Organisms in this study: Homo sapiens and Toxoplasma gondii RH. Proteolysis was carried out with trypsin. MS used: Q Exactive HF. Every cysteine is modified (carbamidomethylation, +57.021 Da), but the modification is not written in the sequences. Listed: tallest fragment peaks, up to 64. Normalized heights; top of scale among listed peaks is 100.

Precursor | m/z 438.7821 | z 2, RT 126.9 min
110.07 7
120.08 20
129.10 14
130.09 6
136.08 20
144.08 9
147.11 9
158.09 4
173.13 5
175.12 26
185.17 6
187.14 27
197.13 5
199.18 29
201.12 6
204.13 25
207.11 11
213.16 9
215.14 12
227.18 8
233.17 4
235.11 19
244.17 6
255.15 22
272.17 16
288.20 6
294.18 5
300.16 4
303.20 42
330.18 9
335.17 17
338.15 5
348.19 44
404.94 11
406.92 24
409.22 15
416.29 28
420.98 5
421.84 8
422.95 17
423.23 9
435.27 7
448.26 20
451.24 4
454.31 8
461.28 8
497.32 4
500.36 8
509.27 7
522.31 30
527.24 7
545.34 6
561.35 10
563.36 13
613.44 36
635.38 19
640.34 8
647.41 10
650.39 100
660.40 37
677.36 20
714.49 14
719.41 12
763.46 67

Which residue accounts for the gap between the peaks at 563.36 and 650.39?
The interval measures 87.03 and matches serine (S), residue mass 87.03.

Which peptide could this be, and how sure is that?
ILSFIVGK (99%)

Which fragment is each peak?
120.08 imm. F, 129.10 y1-H2O, 130.09 y1-NH3, 147.11 y1, 199.18 a2, 204.13 y2, 227.18 b2, 303.20 y3, 330.18 int(LSF-H2O), 348.19 int(LSF), 416.29 y4, 461.28 b4, 563.36 y5, 650.39 y6